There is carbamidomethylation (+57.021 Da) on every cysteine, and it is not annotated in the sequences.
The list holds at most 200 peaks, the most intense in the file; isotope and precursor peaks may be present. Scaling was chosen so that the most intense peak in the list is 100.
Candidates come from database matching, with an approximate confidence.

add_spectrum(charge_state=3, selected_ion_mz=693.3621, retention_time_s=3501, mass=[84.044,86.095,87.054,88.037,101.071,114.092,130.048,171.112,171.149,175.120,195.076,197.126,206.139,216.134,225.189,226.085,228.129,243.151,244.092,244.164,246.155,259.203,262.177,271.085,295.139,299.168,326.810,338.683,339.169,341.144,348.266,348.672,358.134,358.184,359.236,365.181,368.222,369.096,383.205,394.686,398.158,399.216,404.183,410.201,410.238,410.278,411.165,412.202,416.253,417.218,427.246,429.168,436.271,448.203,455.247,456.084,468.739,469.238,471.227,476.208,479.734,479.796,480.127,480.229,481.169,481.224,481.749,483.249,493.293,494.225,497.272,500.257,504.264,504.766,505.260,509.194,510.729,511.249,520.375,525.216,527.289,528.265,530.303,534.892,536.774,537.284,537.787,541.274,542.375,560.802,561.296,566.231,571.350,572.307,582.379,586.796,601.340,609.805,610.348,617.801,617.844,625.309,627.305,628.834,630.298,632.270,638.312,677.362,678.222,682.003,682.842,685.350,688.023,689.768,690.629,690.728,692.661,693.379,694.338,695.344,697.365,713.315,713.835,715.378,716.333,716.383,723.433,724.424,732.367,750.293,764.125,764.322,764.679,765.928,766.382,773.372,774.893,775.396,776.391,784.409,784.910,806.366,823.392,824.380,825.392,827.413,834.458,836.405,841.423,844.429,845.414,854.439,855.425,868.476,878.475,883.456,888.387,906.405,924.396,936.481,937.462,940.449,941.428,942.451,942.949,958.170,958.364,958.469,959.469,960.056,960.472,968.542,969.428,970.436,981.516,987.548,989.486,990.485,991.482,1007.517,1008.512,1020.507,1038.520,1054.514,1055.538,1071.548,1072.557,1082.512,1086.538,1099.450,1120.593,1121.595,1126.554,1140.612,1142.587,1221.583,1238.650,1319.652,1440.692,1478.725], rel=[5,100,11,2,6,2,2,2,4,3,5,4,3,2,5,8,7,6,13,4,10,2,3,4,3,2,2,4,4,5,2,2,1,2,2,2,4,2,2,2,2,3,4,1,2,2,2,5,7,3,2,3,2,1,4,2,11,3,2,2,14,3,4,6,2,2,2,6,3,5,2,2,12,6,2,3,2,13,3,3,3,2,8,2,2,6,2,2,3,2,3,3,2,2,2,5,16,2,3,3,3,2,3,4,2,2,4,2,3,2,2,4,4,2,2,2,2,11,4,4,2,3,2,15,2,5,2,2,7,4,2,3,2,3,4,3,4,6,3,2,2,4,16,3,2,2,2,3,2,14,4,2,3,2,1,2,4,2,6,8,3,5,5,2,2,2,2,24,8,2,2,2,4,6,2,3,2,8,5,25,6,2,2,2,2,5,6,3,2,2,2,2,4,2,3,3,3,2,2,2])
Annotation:
175.120,y1 +R
246.155,y2 +A
359.236,y3 +L
416.253,y4 +G
530.303,y5 +N
601.340,y6 +A
715.378,y7 +N
844.429,y8 +E
958.469,y9 +N
479.734,y9 2+
1071.548,y10 +I
1142.587,y11 +A
784.409,y15 2+
171.112,b2 +IG
511.249,b5 +PNE
823.392,b8 +PSQ
936.481,b9 +L
1007.517,b10 +A
1120.593,b11 +I
940.449,y9-H2O
941.428,y9-NH3
471.227,y9-NH3 2+
1054.514,y10-NH3
1238.650,y12-NH3
775.396,y15-H2O 2+
365.181,b4-NH3
494.225,b5-NH3
806.366,b8-NH3
989.486,b10-H2O
990.485,b10-NH3
244.092,internal NE
299.168,internal AIN
341.144,internal PNE
358.134,internal NEN
429.168,internal NENA
497.272,internal PSQLA
84.044,imm(E-H2O)
86.095,imm(L/I)
87.054,imm(N)
101.071,imm(Q)
716.383,y7 13C
784.910,y15 2+ 13C
959.469,y9 13C
960.472,y9 13C2
991.482,b10-NH3 13C
1008.512,b10 13C
1072.557,y10 13C
1121.595,b11 13C
Sequence: IGPNEPSQLAINENANGLAR
Confidence: 99%
Modifications: none
Molecular formula: C87H144N28O31
Monoisotopic mass: 2077.0552 Da
Bond coverage: 14 of 19
Protein: Fructose-bisphosphate aldolase (L484_013807, W9R450)
Observed mass: 2077.064 Da
Order taken from the database: I1-G2, P3-E5, P6-Q8

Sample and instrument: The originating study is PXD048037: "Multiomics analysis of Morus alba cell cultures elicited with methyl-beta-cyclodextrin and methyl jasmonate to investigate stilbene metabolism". The biological source of the sample is Morus alba. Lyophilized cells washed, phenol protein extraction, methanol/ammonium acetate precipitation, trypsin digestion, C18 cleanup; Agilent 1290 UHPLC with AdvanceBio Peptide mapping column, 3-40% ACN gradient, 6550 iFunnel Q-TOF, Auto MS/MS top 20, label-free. The sample: material: suspension culture cells; extract: total protein, phenol extraction, tryptic digest. Protease used: trypsin. Acquired on 6550 iFunnel Q-TOF LC/MS with CID.